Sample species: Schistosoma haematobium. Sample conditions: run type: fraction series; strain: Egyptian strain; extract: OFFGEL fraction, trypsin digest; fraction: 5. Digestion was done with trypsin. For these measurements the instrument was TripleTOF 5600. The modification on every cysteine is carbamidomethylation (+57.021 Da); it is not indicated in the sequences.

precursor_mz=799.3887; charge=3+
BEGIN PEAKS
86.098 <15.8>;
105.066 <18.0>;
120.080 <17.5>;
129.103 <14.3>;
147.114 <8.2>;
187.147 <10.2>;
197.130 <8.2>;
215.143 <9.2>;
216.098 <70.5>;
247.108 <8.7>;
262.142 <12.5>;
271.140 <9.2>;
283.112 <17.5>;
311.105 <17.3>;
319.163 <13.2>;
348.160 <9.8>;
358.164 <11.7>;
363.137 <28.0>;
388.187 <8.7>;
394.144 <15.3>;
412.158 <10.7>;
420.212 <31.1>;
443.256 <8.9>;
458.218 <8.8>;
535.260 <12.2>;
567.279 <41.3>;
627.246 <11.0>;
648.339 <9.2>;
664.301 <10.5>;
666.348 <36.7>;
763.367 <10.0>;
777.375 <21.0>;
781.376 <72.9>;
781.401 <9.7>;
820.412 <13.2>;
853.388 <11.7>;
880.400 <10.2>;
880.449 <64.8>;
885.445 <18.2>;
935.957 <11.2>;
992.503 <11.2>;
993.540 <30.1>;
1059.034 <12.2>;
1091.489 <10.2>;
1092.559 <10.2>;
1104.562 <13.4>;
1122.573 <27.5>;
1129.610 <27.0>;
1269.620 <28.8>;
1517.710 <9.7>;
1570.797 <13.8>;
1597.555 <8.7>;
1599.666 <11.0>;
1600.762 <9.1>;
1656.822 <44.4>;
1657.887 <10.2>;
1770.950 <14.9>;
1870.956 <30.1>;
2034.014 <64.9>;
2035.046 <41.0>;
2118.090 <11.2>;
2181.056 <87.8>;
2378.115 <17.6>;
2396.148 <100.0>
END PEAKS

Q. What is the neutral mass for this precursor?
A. 2395.144 Da, calculated as (m/z − 1.00728) × 3.

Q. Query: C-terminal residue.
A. It is lysine (K).

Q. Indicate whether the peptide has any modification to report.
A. Yes. Mods: oxidation on M3.

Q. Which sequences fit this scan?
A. SQM[+15.9949]YTISGDKFELVDVFTGDK
Conf.: confident

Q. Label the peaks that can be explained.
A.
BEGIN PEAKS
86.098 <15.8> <immonium L/I>;
105.066 <18.0> <n/a>;
120.080 <17.5> <immonium F>;
129.103 <14.3> <y1-H2O>;
147.114 <8.2> <y1>;
187.147 <10.2> <TI-CO internal>;
197.130 <8.2> <TI-H2O internal>;
215.143 <9.2> <TI internal>;
216.098 <70.5> <b2>;
247.108 <8.7> <n/a>;
262.142 <12.5> <y2>;
271.140 <9.2> <n/a>;
283.112 <17.5> <M[+15.9949]Y-CO internal>;
311.105 <17.3> <M[+15.9949]Y internal>;
319.163 <13.2> <y3>;
348.160 <9.8> <n/a>;
358.164 <11.7> <n/a>;
363.137 <28.0> <b3>;
388.187 <8.7> <SGDK internal>;
394.144 <15.3> <M[+15.9949]YT-H2O internal>;
412.158 <10.7> <M[+15.9949]YT internal>;
420.212 <31.1> <y4>;
443.256 <8.9> <n/a>;
458.218 <8.8> <n/a>;
535.260 <12.2> <n/a>;
567.279 <41.3> <y5>;
627.246 <11.0> <b5>;
648.339 <9.2> <y6-H2O>;
664.301 <10.5> <n/a>;
666.348 <36.7> <y6>;
763.367 <10.0> <y7-H2O>;
777.375 <21.0> <n/a>;
781.376 <72.9> <y7>;
781.401 <9.7> <n/a>;
820.412 <13.2> <n/a>;
853.388 <11.7> <n/a>;
880.400 <10.2> <n/a>;
880.449 <64.8> <y8>;
885.445 <18.2> <y16++>;
935.957 <11.2> <n/a>;
992.503 <11.2> <n/a>;
993.540 <30.1> <y9>;
1059.034 <12.2> <n/a>;
1091.489 <10.2> <n/a>;
1092.559 <10.2> <n/a>;
1104.562 <13.4> <y10-H2O>;
1122.573 <27.5> <y10>;
1129.610 <27.0> <n/a>;
1269.620 <28.8> <n/a>;
1517.710 <9.7> <n/a>;
1570.797 <13.8> <n/a>;
1597.555 <8.7> <n/a>;
1599.666 <11.0> <n/a>;
1600.762 <9.1> <n/a>;
1656.822 <44.4> <y15>;
1657.887 <10.2> <n/a>;
1770.950 <14.9> <n/a>;
1870.956 <30.1> <y17>;
2034.014 <64.9> <y18>;
2035.046 <41.0> <y18 M+1>;
2118.090 <11.2> <n/a>;
2181.056 <87.8> <y19>;
2378.115 <17.6> <n/a>;
2396.148 <100.0> <p>
END PEAKS

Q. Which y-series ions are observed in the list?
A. y1, y2, y3, y4, y5, y6, y7, y8, y9, y10, y15, y16, y17, y18 and y19.

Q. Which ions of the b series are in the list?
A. b2, b3 and b5.

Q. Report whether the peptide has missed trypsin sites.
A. The count is 1, after K10.